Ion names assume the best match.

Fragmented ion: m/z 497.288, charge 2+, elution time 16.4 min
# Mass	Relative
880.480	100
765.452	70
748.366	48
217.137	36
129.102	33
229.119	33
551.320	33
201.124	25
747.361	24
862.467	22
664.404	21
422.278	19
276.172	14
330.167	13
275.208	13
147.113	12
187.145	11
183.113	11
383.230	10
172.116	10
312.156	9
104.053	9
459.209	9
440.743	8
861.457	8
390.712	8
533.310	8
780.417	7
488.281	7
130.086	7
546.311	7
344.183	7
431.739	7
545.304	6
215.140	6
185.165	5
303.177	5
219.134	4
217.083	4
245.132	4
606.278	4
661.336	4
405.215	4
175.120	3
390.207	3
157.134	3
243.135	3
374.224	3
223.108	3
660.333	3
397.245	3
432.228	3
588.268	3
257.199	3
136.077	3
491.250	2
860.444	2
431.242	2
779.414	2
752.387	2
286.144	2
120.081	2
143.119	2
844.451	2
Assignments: y(1) +K = 147.113; y(2) +K = 275.208; y(3) +F = 422.278; y(4) +E = 551.320; y(5) +I = 664.404; y(6) +T = 765.452; y(6)^2 = 383.230; y(7) +D = 880.480; y(7)^2 = 440.743; b(2) +ID = 229.119; b(3) +T = 330.167; y(1)-H2O = 129.102; y(1)-NH3 = 130.086; y(2)-H2O = 257.199; y(4)-H2O = 533.310; y(6)-H2O^2 = 374.224; y(7)-H2O = 862.467; y(7)-H2O^2 = 431.739; y(7)-NH3^2 = 432.228; b(3)-H2O = 312.156; a(2) = 201.124; parent-H2O^2 = 488.281; TI-CO internal = 187.145; TI internal = 215.140; DT internal = 217.083; IE internal = 243.135; FK internal = 276.172; TIE internal = 344.183; EFK internal = 405.215; DTIE internal = 459.209; TIEF internal = 491.250; Imm-F = 120.081
Potential peptides:
- IDTIEFKK, probability 0.50
- IDTLEFKK, probability 0.50
The I/L forms fit the peaks equally well.
Measured neutral mass: 992.561 Da
Further peaks fit a co-eluting peptide: MISDLEQR/2 at m/z 496.25, with y(1) = 175.120; b(2) = 245.132; y(2) = 303.177; y(4) = 545.304; y(5) = 660.333; y(6) = 747.361; y(7) = 860.444

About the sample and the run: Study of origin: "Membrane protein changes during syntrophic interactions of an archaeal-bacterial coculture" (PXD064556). Species in the dataset: Nitratidesulfovibrio vulgaris str. Hildenborough and Methanococcus maripaludis S2. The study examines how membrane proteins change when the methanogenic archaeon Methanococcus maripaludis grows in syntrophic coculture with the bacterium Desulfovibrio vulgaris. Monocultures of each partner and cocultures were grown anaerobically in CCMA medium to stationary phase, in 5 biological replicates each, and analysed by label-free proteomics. Protease for the digest: trypsin. How were the spectra acquired? On Orbitrap Exploris 480, using HCD.